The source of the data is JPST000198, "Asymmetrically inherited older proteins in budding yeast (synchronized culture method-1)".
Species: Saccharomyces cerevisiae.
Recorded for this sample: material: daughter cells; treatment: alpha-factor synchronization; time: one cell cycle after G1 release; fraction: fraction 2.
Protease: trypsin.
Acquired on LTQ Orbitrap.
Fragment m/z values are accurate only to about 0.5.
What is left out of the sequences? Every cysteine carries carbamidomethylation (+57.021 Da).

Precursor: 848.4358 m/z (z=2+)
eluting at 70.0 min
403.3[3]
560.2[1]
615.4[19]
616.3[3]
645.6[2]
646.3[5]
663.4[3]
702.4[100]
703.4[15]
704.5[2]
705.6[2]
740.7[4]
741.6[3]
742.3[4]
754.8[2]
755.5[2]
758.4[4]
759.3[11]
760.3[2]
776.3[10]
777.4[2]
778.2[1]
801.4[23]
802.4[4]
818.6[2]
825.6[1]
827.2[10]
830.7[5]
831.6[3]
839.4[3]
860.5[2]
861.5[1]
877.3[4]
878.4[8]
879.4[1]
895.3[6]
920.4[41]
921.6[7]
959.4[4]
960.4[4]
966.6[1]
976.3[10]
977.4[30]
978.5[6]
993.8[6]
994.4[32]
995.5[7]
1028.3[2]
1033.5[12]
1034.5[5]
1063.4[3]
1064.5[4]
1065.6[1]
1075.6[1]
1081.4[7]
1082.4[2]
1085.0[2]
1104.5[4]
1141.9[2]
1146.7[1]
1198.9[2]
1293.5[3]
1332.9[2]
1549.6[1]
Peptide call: TDFNNAILVSPDAGGAK[Label:13C(6)] - 60%
What each peak is: 920.4 y(10), 1033.5 y(11), 759.3 b(7)-NH3, 776.3 b(7), 921.6 y(10) 13C, 646.3 b(6)-NH3, 1034.5 y(11) 13C, 758.4 b(7)-H2O, 1104.5 y(12), 663.4 b(6), 839.4 precursor-H2O++, 760.3 b(7)-NH3 13C, 777.4 b(7) 13C